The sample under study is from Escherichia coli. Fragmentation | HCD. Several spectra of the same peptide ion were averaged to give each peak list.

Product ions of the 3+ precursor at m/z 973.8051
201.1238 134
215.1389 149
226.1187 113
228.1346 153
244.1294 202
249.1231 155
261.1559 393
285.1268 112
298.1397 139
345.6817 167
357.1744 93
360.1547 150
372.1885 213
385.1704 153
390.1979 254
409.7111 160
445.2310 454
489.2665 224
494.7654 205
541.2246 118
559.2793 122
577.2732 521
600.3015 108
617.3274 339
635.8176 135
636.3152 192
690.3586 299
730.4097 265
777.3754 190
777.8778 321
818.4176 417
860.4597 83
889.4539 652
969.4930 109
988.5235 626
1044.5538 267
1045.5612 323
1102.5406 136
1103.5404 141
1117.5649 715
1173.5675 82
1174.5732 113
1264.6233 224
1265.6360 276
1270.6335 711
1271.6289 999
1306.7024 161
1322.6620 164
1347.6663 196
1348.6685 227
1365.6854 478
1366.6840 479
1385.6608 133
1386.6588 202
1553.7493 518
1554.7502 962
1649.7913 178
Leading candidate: HGGPEVLQAVEFTPADPAEN(+0.98)EIQVENK (0.99)
Mods: deamidation on N20 | Theoretical neutral mass: 2918.3934 Da | Protein match: Quinone oxidoreductase 1 (qorA, P28304) | Species: Escherichia coli
Ions assigned: 261.1559 [y2]; 390.1979 [y3]; 489.2665 [y4]; 617.3274 [y5]; 730.4097 [y6]; 1103.5404 [y9]; 1174.5732 [y10]; 1271.6289 [y11]; 636.3152 [y11++]; 1386.6588 [y12]; 1554.7502 [y14]; 777.8778 [y14++]; 577.2732 [b6]; 690.3586 [b7]; 345.6817 [b7++]; 818.4176 [b8]; 409.7111 [b8++]; 889.4539 [b9]; 445.2310 [b9++]; 988.5235 [b10]; 494.7654 [b10++]; 1117.5649 [b11]; 559.2793 [b11++]; 1264.6233 [b12]; 1365.6854 [b13]; 1265.6360 [b24++]; 244.1294 [y2-NH3]; 372.1885 [y3-H2O]; 600.3015 [y5-NH3]; 1347.6663 [b13-H2O]; 1348.6685 [b13-NH3]; 228.1346 [internal QV]; 249.1231 [internal FT]; 298.1397 [internal PAE]; 357.1744 [internal QVE]; 385.1704 [internal TPAD]; 1366.6840 [b13 isotope]